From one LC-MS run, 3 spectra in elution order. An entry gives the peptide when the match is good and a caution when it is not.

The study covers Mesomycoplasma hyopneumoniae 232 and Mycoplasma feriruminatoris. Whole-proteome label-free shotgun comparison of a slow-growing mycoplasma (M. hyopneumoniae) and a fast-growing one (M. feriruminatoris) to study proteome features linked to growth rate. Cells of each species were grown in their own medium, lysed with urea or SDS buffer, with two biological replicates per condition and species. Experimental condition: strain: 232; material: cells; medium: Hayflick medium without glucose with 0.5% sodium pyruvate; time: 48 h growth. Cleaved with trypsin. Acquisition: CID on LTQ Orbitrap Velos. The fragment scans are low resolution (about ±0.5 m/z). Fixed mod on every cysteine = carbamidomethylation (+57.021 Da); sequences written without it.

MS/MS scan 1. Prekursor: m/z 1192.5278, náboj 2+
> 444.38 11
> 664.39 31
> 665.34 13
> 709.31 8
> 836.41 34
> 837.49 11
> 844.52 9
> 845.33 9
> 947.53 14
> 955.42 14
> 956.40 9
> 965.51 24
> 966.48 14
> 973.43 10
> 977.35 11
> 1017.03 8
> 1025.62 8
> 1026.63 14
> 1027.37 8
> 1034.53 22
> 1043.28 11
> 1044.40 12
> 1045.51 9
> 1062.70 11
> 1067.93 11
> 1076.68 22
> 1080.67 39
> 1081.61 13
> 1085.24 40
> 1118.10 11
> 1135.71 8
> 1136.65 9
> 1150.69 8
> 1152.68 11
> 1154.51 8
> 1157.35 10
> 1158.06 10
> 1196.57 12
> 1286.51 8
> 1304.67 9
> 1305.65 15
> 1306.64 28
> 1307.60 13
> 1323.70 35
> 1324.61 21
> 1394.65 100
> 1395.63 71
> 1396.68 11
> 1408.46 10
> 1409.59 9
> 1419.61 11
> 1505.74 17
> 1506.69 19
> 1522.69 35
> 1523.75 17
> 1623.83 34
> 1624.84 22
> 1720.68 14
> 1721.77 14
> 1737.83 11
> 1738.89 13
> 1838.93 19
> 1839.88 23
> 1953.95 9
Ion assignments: 444.38 [y4]; 664.39 [y6]; 836.41 [y8]; 965.51 [y9]; 1080.67 [y10]; 1323.70 [y12]; 1394.65 [y13]; 1522.69 [y14]; 1623.83 [y15]; 1738.89 [y16]; 1839.88 [y17]; 1953.95 [y18]; 1034.53 [y19²⁺]; 1085.24 [y20²⁺]; 1135.71 [y21²⁺]; 1304.67 [b12]; 1419.61 [b13]; 1720.68 [b16]; 947.53 [y9-H2O]; 1305.65 [y12-H2O]; 1306.64 [y12-NH3]; 1505.74 [y14-NH3]; 1025.62 [y19-H2O²⁺]; 973.43 [b9-NH3]; 1044.40 [b10-NH3]; 1286.51 [b12-H2O]; 665.34 [y6 iso1]; 837.49 [y8 iso1]; 966.48 [y9 iso1]; 1045.51 [b10-NH3 iso1]; 1081.61 [y10 iso1]; 1307.60 [y12-NH3 iso1]; 1324.61 [y12 iso1]; 1395.63 [y13 iso1]; 1506.69 [y14-NH3 iso1]; 1523.75 [y14 iso1]; 1624.84 [y15 iso1]
Best hit: NTTNNTN[+0.9840]TQAQDDEGDGYLALK
Confidence in the match: low, 50%
Not ruled out: NTTNN[+0.9840]TNTQAQDDEGDGYLALK (very low, 35%); NTTN[+0.9840]NTNTQAQDDEGDGYLALK (very low, 5%)
Source protein: PB1 domain-containing protein (mhp683, Q5ZZM4)

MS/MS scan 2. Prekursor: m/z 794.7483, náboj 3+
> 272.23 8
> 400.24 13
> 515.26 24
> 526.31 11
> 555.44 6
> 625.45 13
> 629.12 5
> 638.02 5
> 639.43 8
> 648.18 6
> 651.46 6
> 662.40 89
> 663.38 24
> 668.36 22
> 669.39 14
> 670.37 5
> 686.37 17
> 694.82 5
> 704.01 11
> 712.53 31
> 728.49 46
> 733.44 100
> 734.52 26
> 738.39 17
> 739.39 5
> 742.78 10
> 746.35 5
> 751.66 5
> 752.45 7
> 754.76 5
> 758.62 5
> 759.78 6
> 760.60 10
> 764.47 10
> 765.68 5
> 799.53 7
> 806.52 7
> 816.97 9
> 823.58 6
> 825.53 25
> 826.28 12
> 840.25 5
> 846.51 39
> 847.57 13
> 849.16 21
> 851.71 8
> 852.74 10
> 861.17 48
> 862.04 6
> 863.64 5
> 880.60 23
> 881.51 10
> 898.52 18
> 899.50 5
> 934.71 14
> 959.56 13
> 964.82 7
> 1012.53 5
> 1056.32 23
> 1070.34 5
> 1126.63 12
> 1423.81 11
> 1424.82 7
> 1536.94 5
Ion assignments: 272.23 [y2]; 400.24 [y3]; 515.26 [y4]; 662.40 [y5]; 733.44 [y6]; 846.51 [y7]; 959.56 [y8]; 629.12 [y11²⁺]; 742.78 [y13²⁺]; 849.16 [y15²⁺]; 686.37 [b6]; 799.53 [b7]; 898.52 [b8]; 1012.53 [b9]; 1126.63 [b10]; 1423.81 [b13]; 712.53 [b13²⁺]; 1536.94 [b14]; 825.53 [b15²⁺]; 861.17 [b16²⁺]; 934.71 [b17²⁺]; 1056.32 [b19²⁺]; 668.36 [b6-H2O]; 880.60 [b8-H2O]; 663.38 [y5 iso1]; 734.52 [y6 iso1]; 847.57 [y7 iso1]; 899.50 [b8 iso1]; 1424.82 [b13 iso1]
Best hit: ETIN[+0.9840]NILVNNPAEILAFDQPR
Confidence in the match: medium, 65%
Not ruled out: ETINN[+0.9840]ILVNNPAEILAFDQPR (very low, 30%)
Source protein: Phosphotriesterase-related protein (mhp389, Q600R5)

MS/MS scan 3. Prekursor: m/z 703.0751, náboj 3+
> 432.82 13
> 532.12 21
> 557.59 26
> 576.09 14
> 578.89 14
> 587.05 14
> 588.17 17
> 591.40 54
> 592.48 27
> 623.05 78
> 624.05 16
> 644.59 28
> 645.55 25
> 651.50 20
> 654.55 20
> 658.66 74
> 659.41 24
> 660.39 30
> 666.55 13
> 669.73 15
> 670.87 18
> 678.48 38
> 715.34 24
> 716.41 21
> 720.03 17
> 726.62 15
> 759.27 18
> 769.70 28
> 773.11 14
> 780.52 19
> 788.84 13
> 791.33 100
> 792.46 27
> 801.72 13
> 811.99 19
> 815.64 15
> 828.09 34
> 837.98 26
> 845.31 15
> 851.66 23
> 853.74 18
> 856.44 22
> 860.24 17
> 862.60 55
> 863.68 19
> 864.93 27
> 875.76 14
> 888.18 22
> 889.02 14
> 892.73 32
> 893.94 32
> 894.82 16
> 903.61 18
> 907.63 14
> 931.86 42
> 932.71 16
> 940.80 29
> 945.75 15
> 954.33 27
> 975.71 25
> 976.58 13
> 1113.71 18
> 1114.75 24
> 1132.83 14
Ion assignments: 591.40 [y5]; 678.48 [y6]; 862.60 [y8]; 975.71 [y9]; 940.80 [y19²⁺]; 623.05 [b13²⁺]; 658.66 [b14²⁺]; 1113.71 [b12-H2O]; 660.39 [b7 or y6-H2O]; 592.48 [y5 iso1]; 863.68 [y8 iso1]; 976.58 [y9 iso1]
Best hit: LLAASGFITGSIIALSPYLAK isolated at M+1
Confidence in the match: low, 45%
Not ruled out: LLAASGFLTGSIIALSPYLAK isolated at M+1 (low, 45%)